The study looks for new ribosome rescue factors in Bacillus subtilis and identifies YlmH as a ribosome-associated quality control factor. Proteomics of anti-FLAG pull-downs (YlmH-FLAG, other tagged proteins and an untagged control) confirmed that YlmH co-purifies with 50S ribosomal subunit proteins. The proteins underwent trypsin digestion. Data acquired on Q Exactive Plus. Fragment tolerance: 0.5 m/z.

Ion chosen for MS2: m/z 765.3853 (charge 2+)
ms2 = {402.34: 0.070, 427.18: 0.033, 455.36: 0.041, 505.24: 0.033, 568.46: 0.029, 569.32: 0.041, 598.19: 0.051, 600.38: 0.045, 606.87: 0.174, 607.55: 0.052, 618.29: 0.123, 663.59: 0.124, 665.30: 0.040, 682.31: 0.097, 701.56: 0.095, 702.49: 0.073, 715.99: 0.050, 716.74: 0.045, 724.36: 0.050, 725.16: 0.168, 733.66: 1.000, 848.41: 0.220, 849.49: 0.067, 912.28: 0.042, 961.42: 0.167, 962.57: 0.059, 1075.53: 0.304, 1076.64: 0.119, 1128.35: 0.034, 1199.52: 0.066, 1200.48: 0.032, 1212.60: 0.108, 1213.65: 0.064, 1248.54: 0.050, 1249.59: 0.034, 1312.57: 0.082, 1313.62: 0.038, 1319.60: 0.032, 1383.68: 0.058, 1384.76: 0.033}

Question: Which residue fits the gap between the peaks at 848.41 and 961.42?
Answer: A residue mass of 113.08, that of leucine or isoleucine (L/I), matches the observed gap of 113.01.

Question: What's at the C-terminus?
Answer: Lysine (K)

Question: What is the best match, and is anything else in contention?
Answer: GM[+15.9949]IHNLTESEALAK - firm

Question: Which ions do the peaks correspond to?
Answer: {"1075.53": "y10", "848.41": "y8", "606.87": "y11^2+", "961.42": "y9", "663.59": "y12^2+", "618.29": "y6", "1076.64": "y10 iso1", "1212.60": "y11", "682.31": "b6", "1312.57": "b12", "402.34": "y4", "849.49": "y8 iso1", "1199.52": "b11", "1213.65": "y11 iso1", "962.57": "y9 iso1", "1383.68": "b13", "912.28": "b8", "569.32": "b5", "665.30": "b6-NH3", "1313.62": "b12 iso1", "1128.35": "b10", "427.18": "a4", "1384.76": "b13 iso1", "1200.48": "b11 iso1"}

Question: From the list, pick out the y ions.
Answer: y4, y6, y8, y9, y10, y11 and y12.

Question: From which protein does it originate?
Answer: Uncharacterized HTH-type transcriptional regulator YuxN (yuxN, P40950), residues 264 to 277.

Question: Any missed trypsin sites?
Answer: Zero missed sites.